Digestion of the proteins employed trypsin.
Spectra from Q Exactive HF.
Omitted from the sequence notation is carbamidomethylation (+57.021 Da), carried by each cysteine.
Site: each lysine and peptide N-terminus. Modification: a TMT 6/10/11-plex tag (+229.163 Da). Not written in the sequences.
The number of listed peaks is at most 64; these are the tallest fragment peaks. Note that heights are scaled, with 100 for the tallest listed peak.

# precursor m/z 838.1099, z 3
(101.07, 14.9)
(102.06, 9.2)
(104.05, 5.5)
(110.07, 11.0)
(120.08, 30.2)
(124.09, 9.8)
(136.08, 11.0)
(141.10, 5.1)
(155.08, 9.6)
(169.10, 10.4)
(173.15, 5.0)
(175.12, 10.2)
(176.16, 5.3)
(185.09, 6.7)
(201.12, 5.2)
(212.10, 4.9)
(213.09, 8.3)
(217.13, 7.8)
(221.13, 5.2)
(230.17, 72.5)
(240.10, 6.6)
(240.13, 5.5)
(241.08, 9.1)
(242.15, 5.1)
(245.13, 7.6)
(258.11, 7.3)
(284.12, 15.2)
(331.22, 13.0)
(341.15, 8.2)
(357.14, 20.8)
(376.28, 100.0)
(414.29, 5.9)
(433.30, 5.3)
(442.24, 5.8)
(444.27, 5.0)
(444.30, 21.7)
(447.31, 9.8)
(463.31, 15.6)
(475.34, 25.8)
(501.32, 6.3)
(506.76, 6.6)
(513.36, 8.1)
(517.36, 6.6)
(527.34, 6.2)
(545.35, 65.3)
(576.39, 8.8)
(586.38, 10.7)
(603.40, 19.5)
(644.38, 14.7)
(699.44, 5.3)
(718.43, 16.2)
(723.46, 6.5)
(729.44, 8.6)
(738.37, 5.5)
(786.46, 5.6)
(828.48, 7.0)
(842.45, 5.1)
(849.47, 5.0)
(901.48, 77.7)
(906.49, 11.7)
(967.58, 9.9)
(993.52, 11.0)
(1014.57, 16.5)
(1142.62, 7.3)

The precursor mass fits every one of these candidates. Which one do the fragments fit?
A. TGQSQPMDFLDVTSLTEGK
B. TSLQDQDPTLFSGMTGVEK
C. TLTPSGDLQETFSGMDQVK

C, peptide TLTPSGDLQETFSGMDQVK.

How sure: 99%
Peak assignments:
| m/z | ion |
|---|---|
| 101.07 | imm(Q) |
| 102.06 | imm(E) |
| 104.05 | imm(M) |
| 120.08 | imm(F) |
| 185.09 | internal PS |
| 230.17 | tag ion |
| 240.10 | internal QE-H2O |
| 242.15 | internal LQ |
| 258.11 | internal QE |
| 331.22 | b1 |
| 357.14 | internal PSGD |
| 376.28 | y1 |
| 444.30 | b2 |
| 475.34 | y2 |
| 517.36 | a3 |
| 527.34 | b3-H2O |
| 545.35 | b3 |
| 586.38 | y3-NH3 |
| 603.40 | y3 |
| 718.43 | y4 |
| 729.44 | b5 |
| 786.46 | b6 |
| 849.47 | y5 |
| 901.48 | b7 |
| 906.49 | y6 |
| 993.52 | y7 |
| 1014.57 | b8 |
| 1142.62 | b9 |